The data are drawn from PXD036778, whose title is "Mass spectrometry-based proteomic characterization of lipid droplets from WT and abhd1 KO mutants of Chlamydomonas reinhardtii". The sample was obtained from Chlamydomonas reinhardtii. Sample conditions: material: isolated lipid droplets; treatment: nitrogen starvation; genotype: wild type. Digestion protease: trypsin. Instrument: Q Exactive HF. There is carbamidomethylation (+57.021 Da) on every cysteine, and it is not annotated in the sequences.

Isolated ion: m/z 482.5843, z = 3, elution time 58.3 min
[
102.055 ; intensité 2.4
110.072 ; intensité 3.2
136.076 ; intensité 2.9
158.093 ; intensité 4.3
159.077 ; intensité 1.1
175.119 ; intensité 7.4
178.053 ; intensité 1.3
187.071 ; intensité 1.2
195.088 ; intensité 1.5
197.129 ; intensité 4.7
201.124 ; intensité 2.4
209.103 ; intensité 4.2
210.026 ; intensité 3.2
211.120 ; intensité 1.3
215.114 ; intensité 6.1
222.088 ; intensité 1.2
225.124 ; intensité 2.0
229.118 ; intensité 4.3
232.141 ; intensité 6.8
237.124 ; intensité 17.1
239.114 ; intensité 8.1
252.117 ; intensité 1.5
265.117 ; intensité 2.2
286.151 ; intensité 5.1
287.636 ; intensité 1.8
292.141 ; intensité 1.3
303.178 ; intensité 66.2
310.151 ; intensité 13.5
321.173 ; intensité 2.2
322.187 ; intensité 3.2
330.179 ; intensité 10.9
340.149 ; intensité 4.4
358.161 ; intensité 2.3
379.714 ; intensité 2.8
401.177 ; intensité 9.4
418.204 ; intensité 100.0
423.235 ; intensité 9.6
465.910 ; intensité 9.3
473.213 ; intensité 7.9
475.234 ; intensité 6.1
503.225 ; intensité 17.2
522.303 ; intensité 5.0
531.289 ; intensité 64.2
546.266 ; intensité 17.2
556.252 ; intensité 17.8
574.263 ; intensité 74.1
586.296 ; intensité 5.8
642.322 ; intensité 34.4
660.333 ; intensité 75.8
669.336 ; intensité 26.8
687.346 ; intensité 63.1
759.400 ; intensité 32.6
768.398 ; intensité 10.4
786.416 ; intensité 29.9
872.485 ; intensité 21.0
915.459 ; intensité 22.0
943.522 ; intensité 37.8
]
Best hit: TYTHALVEIDAGR (almost certain)
Monoisotopic mass: 1444.7310 Da
Precursor error: +0.0 ppm
Matched intensity: 94%
Backbone bonds with an ion: 10 of 12
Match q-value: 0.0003
Neutral mass: 1444.731 Da
Assigned peaks: 102.06 immonium E, 110.07 immonium H, 136.08 immonium Y, 158.09 y1-NH3+, 159.08 int(DA-CO), 175.12 y1+, 187.07 int(DA), 201.12 int(VE-CO), 209.10 int(HA), 211.12 int(TH-CO), 215.11 y2-NH3+, 229.12 int(VE), 232.14 y2+, 237.12 a2+, 239.11 int(TH), 252.12 b4++, 265.12 b2+, 286.15 y3-NH3+, 287.64 b5++, 292.14 int(THA-H2O), 303.18 y3+, 310.15 int(THA), 322.19 int(HAL), 340.15 int(EID-H2O), 358.16 int(EID), 401.18 y4-NH3+, 418.20 y4+, 423.24 int(THAL), 473.21 int(YTHA), 475.23 a4+, 503.23 b4+, 531.29 y5+, 546.27 a5+, 556.25 b5-H2O+, 574.26 b5+, 642.32 y6-H2O+, 660.33 y6+, 669.34 b6-H2O+, 687.35 b6+, 759.40 y7+, 768.40 b7-H2O+, 786.42 b7+, 872.49 y8+, 915.46 b8+, 943.52 y9+